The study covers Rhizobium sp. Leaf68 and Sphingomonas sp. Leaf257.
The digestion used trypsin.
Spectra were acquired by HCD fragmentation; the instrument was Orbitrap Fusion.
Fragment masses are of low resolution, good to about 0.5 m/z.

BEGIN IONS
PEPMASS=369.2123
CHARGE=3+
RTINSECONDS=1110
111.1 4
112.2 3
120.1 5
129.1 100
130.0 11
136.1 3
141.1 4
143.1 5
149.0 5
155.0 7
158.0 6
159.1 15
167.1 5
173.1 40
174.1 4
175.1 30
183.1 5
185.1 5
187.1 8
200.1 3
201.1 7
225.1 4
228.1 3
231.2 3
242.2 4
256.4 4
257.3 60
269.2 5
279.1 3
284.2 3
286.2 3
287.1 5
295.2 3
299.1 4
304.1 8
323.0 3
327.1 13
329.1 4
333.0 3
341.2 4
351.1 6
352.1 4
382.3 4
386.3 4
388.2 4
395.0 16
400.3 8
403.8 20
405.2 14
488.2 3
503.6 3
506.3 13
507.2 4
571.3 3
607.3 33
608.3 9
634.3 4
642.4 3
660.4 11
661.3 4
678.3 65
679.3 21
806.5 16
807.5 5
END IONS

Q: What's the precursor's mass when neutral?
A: Using (m/z − 1.00728) × 3, the mass is 1104.615 Da.

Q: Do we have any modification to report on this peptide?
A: Modifications to report: none.

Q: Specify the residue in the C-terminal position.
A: R = arginine.

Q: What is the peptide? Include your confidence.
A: VSLKATTTER
Chance of being right: 0.99

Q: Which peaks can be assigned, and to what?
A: 159.1: a2+, 175.1: y1+, 187.1: b2+, 287.1: y2-NH3+, 388.2: y3-NH3+, 400.3: a4+, 403.8: y7++, 405.2: y3+, 488.2: y4-H2O+, 506.3: y4+, 507.2: y4+ isotope, 607.3: y5+, 608.3: y5+ isotope, 660.4: y6-H2O+, 661.3: y6-H2O+ isotope, 678.3: y6+, 679.3: y6+ isotope, 806.5: y7+, 807.5: y7+ isotope

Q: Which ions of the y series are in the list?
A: y1, y3, y4, y5, y6 and y7.

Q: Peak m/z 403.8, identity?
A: Ion: y7++. m/z: 403.8. Corresponds to the last 7 residues (KATTTER), charge 2+.

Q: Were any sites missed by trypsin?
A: 1 (after K4).